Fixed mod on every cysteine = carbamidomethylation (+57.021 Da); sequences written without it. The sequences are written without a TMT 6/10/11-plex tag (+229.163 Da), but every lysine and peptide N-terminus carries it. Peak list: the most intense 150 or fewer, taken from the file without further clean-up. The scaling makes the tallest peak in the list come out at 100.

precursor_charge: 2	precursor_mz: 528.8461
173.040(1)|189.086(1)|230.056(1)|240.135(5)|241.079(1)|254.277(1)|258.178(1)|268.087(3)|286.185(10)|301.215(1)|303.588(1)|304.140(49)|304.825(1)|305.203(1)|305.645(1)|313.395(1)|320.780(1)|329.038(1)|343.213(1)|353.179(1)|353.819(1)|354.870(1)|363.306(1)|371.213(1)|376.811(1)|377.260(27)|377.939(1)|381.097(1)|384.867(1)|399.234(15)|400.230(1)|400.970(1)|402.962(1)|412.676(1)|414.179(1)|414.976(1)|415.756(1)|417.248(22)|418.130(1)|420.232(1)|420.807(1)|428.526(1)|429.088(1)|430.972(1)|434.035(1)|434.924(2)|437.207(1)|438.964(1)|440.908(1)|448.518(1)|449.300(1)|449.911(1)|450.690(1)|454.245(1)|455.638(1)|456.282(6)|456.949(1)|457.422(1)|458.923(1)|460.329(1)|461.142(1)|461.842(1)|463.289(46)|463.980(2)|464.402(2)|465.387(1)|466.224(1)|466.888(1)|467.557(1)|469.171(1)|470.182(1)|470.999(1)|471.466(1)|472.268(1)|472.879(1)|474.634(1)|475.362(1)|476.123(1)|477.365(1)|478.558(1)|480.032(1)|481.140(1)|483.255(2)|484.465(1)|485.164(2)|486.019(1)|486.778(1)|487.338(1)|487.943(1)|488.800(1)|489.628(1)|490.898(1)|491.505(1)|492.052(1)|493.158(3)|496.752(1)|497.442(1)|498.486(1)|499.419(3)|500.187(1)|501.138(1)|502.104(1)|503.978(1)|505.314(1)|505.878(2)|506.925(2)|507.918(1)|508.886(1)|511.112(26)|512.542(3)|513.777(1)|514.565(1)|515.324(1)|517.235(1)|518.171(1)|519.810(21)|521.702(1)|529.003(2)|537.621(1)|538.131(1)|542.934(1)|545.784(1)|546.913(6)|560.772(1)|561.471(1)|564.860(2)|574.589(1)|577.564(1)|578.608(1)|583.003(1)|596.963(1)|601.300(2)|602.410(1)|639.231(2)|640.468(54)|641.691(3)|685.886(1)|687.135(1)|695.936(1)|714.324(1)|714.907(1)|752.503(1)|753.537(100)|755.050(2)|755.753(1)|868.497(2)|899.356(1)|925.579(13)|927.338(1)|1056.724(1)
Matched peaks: nothing assigned
Candidates: no confident match
Measured neutral mass: 1055.678 Da

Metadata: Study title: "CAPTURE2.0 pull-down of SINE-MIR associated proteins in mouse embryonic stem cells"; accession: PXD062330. Organism: Mus musculus. Conditions of this sample: strain: embryonic stem cells; material: cells; extract: CAPTURE2.0 biotin pull-down (biotinylated dCas9 with MIR-targeting sgRNAs). Protease for the digest: trypsin. The instrument in this experiment was Orbitrap Eclipse; ions were fragmented by CID.